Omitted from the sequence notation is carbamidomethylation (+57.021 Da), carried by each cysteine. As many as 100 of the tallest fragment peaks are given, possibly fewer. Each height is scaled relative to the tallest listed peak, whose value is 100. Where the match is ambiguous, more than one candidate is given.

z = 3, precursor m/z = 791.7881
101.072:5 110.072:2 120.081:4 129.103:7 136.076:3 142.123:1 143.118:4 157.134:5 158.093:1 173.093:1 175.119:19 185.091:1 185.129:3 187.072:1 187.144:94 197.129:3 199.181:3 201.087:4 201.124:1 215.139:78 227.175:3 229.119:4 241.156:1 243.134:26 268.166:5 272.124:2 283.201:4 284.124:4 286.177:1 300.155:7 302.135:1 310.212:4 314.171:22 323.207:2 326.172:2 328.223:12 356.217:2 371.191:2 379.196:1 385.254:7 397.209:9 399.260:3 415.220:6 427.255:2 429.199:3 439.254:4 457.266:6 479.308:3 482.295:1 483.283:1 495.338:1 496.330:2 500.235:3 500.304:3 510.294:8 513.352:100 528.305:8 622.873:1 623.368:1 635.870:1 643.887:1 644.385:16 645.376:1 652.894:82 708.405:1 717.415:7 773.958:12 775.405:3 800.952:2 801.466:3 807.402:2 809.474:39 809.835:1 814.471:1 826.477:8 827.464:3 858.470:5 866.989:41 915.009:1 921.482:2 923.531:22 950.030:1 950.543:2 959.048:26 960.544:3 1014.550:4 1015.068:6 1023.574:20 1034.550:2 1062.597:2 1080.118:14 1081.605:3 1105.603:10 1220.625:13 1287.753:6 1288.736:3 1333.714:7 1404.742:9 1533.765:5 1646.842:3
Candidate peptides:
* TLLEAIDAIEPPKRPTDKPLR (99%)
Elemental formula: C106H181N29O32
Explained intensity: 82%
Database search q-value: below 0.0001
Source protein: Elongation factor 1-alpha (tef-1, Q01372)
Marked peaks: 157.134 internal AI-CO; 158.093 y1-NH3; 173.093 internal EA-CO; 175.119 y1; 185.129 internal AI; 187.072 internal DA; 187.144 a2; 197.129 b2-H2O; 199.181 internal LL-CO; 201.087 internal EA; 201.124 internal ID-CO; 215.139 b2; 227.175 internal LL; 229.119 internal ID; 243.134 internal LE; 300.155 internal AID; 310.212 b3-H2O; 314.171 internal LEA; 323.207 internal PPK; 328.223 b3; 356.217 internal LLE; 371.191 internal AIDA; 385.254 y3; 427.255 internal LLEA; 429.199 internal EAID; 439.254 b4-H2O; 457.266 b4; 479.308 internal PPKR; 483.283 y8-NH3(2+); 495.338 y4-H2O; 496.330 y4-NH3; 510.294 b5-H2O; 513.352 y4; 528.305 b5; 643.887 y11-H2O(2+); 644.385 y11-NH3(2+); 652.894 y11(2+); 708.405 y12-H2O(2+); 717.415 y12(2+); 773.958 y13(2+); 809.474 y14(2+); 826.477 y7; 858.470 y15-NH3(2+); 866.989 y15(2+); 915.009 y16-NH3(2+); 923.531 y16(2+); 950.543 y17-NH3(2+); 959.048 y17(2+); 1015.068 y18-NH3(2+); 1023.574 y18(2+); 1080.118 y19(2+); 1287.753 y11-NH3

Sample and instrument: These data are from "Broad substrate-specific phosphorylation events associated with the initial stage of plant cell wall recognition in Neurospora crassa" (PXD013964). The sample material stems from Neurospora crassa. Sample details: strain: FGSC 2489; genotype: wild type; medium: Vogel's salts, pre-grown on 2% sucrose; treatment: D-galacturonic acid + L-rhamnose; dose: 1 mM each; time: 2 minute. The peptides come from proteins digested with trypsin. Instrument used: Q Exactive.